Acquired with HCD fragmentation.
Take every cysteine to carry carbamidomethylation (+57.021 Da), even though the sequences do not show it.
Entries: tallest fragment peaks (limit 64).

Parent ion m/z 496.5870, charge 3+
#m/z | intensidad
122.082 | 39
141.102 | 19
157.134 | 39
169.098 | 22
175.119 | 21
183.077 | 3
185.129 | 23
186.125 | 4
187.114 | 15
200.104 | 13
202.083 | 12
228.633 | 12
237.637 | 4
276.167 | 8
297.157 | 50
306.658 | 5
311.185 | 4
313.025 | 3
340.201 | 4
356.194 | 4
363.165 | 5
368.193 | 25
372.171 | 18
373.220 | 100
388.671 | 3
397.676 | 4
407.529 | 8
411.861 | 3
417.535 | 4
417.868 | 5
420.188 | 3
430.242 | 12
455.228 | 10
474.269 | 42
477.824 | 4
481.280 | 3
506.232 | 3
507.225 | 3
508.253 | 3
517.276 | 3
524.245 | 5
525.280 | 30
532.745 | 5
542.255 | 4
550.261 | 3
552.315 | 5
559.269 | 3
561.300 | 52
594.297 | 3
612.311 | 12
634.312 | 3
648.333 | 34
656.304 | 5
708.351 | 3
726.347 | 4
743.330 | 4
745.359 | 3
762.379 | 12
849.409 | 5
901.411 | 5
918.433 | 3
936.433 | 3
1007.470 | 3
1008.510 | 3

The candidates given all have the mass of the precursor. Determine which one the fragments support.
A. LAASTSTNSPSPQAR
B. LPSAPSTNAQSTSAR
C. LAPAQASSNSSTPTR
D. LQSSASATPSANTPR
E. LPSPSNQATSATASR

Option C.

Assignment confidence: 99%
Fragment matches:
175.119: y1
276.167: y2
373.220: y3
187.114: y3^2
474.269: y4
237.637: y4^2
561.300: y5
648.333: y6
762.379: y7
849.409: y8
936.433: y9
1007.470: y10
185.129: b2
481.280: b5
552.315: b6
356.194: y3-NH3
228.633: y4-H2O^2
918.433: y9-H2O
559.269: y11-H2O^2
157.134: a2
141.102: internal-AP-CO
169.098: internal-AP
200.104: internal-AQ
202.083: internal-SN
297.157: internal-PAQ
368.193: internal-APAQ
455.228: internal-PAQAS
542.255: internal-PAQASS